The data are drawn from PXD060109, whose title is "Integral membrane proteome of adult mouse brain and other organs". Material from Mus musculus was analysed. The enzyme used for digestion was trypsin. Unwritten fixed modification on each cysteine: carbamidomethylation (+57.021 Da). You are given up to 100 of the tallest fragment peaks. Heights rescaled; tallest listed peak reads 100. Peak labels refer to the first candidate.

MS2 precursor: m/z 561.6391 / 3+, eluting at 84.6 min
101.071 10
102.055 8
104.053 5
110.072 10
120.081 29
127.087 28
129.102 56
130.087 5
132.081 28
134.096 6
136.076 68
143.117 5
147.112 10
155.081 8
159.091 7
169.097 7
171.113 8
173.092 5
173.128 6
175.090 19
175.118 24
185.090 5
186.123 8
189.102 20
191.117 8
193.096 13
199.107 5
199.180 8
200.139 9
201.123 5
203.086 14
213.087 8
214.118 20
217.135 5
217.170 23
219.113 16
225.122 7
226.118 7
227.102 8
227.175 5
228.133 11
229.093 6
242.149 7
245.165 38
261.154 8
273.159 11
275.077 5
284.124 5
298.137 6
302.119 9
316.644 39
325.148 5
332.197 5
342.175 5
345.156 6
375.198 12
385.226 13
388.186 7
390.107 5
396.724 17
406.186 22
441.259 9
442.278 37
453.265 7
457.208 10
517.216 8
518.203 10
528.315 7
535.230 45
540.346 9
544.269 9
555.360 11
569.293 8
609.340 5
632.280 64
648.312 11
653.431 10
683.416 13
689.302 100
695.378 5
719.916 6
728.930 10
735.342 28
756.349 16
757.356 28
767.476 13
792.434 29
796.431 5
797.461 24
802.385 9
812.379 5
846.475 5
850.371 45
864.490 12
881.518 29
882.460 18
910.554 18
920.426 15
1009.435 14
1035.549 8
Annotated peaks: 175.118 (y1+ +R), 406.186 (y3+ +AC), 535.230 (y4+ +E), 632.280 (y5+ +P), 316.644 (y5++), 689.302 (y6+ +G), 345.156 (y6++), 802.385 (y7+ +L), 540.346 (b5+), 653.431 (b6+ +L), 767.476 (b7+ +N), 881.518 (b8+ +N), 441.259 (b8++), 517.216 (y4-H2O+), 518.203 (y4-NH3+), 864.490 (b8-NH3+), 284.124 (internal GPE), 298.137 (internal PEA), 342.175 (internal LNN), 101.071 (imm Q), 102.055 (imm E)
Rank 1: KLGLQLNNLGPEACR
Reliability: 99%
Modifications: only the fixed ones
Monoisotopic mass: 1681.8934 Da
Matched intensity: 29%
Bonds covered: 9 of 14
Species: Mus musculus
Further peaks fit a co-eluting peptide: VNLNQIPLGR [z=2] - 214.118 (b2+), 442.278 (y4+), 555.360 (y5+), 683.416 (y6+), 797.461 (y7+)